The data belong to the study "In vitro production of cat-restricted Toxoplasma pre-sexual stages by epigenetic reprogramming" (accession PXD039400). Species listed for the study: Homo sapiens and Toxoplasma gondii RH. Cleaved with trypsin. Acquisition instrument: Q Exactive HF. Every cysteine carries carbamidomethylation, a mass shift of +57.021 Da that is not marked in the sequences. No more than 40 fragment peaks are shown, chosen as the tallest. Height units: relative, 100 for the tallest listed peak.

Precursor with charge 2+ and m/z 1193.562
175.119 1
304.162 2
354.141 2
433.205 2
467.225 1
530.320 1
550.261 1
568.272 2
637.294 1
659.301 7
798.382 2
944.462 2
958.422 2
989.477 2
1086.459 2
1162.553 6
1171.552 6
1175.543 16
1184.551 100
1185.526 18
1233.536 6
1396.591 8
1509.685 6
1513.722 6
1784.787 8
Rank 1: QQNLTSSTLYFQCRPEEER
Match confidence: 60%
Measured neutral mass: 2385.109 Da
Fragment ions: precursor-H2O++ 1184.55, y10-NH3 1396.59, y14-NH3 1784.79, y5 659.30, y9-NH3 1233.54, y11-NH3 1509.69, y8-NH3 1086.46, y3 433.21, y2 304.16, y7-NH3 958.42, b5-NH3 568.27, y6-NH3 798.38, b3-NH3 354.14, b4-NH3 467.23, y1 175.12